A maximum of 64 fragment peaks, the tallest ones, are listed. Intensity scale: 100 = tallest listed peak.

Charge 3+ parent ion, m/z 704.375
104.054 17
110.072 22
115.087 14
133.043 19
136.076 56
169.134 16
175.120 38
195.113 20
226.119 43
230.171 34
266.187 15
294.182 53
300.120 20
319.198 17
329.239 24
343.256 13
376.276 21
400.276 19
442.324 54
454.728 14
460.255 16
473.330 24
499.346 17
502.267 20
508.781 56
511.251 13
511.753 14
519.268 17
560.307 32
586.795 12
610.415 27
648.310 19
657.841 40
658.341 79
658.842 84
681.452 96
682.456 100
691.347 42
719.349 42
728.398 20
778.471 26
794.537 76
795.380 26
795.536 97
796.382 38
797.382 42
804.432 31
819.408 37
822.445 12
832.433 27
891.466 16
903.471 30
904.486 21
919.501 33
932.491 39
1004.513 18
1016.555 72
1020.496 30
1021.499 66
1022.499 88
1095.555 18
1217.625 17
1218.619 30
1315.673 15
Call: [+229.1629]-GLVC[+57.0215]C[+57.0215]LYPPGAFVSVSR - firm, 99%
Modifications: a TMT 6/10/11-plex tag on the N-terminus, carbamidomethylation on C4 and carbamidomethylation on C5 | Elemental formula: C92[13C]4H152N23[15N]O25S2 | Explained intensity: 25% | Protein: Phospholipase A-2-activating protein (Plaa, P54319) | Neutral mass: 2110.103 Da
Annotated peaks: 175.12 is y1 +R; 822.45 is y8; 919.50 is y9 +P; 460.26 is y9 2+; 1016.56 is y10 +P; 508.78 is y10 2+; 400.28 is b2 +[+229.1629]-GL; 499.35 is b3 +V; 819.41 is b5 +C[+57.0215]C[+57.0215]; 932.49 is b6 +L; 1095.56 is b7 +Y; 804.43 is y8-H2O; 226.12 is internal-PGA; 133.04 is immonium C(cam); 136.08 is immonium Y; 230.17 is cleaved tag
Another precursor seems to contribute: [+229.1629]-VLPAALPPVPQPVC[+57.0215]TYR (3+, m/z 703.07): 442.32 is b2; 610.42 is b4; 681.45 is b5; 794.54 is b6; 795.38 is y6; 1020.50 is y8

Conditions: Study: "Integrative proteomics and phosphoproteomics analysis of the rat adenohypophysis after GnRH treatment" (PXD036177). Sample origin: Rattus norvegicus. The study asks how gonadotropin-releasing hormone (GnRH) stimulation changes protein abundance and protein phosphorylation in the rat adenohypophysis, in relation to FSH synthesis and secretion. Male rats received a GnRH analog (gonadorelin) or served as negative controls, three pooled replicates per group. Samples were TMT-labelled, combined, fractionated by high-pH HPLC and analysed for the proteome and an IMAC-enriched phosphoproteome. Conditions of this sample: material: adenohypophysis; multiplexed conditions: negative control and GnRH (gonadorelin) treated. Protein cleavage by trypsin. Fragmentation by HCD; spectra measured on Q Exactive HF.